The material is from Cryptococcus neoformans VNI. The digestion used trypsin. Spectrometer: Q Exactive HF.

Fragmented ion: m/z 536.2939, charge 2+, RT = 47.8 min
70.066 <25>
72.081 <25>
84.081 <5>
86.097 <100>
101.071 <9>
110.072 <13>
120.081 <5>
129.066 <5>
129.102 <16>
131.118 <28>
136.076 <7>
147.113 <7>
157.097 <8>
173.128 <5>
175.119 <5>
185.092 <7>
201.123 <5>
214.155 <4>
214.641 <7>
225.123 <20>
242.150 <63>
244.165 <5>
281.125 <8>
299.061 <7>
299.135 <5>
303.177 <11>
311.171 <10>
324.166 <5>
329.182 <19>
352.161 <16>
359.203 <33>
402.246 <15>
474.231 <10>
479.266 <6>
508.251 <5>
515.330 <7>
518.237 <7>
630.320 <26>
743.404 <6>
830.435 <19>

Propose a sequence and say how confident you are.
LQSLGVDPSR (confidence 0.99)

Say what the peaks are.
70.066: immonium P, 72.081: immonium V, 86.097: immonium L/I, 101.071: immonium Q, 129.102: internal GV-28, 157.097: internal GV, 173.128: internal SL-28, 175.119: y1, 185.092: internal PS, 201.123: internal SL, 214.155: a2, 225.123: b2-17, 242.150: b2, 311.171: b3-18, 329.182: b3, 359.203: y3, 474.231: y4, 630.320: y6, 743.404: y7, 830.435: y8

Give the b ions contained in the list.
b2 and b3.